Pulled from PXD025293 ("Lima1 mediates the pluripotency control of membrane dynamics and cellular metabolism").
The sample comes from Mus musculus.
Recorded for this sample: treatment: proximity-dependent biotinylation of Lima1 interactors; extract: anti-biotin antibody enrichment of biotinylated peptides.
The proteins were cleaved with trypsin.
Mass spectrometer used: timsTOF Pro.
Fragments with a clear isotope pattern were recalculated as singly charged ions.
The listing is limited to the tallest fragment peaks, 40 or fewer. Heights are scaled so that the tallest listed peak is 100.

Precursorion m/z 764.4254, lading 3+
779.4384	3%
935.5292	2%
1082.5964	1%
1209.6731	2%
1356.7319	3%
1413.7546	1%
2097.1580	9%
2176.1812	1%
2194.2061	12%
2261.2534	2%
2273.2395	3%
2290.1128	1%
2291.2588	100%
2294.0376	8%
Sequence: PPPRPPLPTQQFGVSLQYLR, probability 0.90
Modifications: none; Calculated monoisotopic mass: 2290.2586 Da; Error: -1.9 ppm; Share of listed intensity explained: 90%; Bonds covered: 6 of 19; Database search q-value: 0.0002; Source protein: Rho GTPase-activating protein 8 (Arhgap8, Q9CXP4); Position in protein: 182-201; Species: Mus musculus; Precursor neutral mass: 2290.254 Da
Ion assignments: 2291.2588 (precursor), 2194.2061 (y19), 2097.1580 (y18), 779.4384 (y6), 1356.7319 (b12), 1209.6731 (b11), 935.5292 (y8), 1082.5964 (y9), 1413.7546 (b13), 2176.1812 (y19-H2O)